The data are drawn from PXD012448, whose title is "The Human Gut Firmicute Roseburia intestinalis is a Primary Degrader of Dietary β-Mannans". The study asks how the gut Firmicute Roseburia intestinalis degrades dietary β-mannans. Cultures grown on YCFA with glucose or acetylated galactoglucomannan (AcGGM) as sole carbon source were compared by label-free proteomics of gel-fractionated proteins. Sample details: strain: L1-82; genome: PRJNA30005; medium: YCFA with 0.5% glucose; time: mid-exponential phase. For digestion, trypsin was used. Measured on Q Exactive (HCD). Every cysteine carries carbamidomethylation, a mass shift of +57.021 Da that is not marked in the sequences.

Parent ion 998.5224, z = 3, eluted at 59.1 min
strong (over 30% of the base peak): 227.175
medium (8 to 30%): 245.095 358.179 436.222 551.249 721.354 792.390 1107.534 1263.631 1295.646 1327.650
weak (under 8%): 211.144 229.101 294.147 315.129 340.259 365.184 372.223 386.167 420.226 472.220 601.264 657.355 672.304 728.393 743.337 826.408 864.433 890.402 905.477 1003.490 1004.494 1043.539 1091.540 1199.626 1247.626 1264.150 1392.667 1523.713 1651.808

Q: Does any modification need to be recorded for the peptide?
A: Yes, list oxidation on M5 and oxidation on M27.

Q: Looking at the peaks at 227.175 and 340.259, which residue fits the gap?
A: Gap: 113.084 | Match: leucine or isoleucine (L/I) | Residue mass: 113.084

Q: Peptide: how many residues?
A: Number of residues: 28.

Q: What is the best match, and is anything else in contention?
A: ILIPM[Oxidation]INEAAFIKMEGVSDIAGIDAAM[Oxidation]K
Certainty: secure, 99%
Also possible: -

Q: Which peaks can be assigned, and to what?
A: 294.147 (y2 +M[Oxidation]K) | 365.184 (y3 +A) | 436.222 (y4 +A) | 551.249 (y5 +D) | 721.354 (y7 +GI) | 792.390 (y8 +A) | 905.477 (y9 +I) | 1107.534 (y11 +SD) | 1263.631 (y13 +GV) | 1392.667 (y14 +E) | 1523.713 (y15 +M) | 1651.808 (y16 +K) | 826.408 (y16++) | 1327.650 (y25++) | 227.175 (b2 +IL) | 340.259 (b3 +I) | 372.223 (y4-CH4SO) | 657.355 (y7-CH4SO) | 728.393 (y8-CH4SO) | 1043.539 (y11-CH4SO) | 1199.626 (y13-CH4SO) | 1295.646 (y25-CH4SO++) | 211.144 (int. IP) | 245.095 (int. PM[Oxidation]) | 315.129 (int. NEA) | 358.179 (int. IPM[Oxidation]) | 386.167 (int. NEAA) | 472.220 (int. PM[Oxidation]IN) | 601.264 (int. PM[Oxidation]INE) | 672.304 (int. PM[Oxidation]INEA)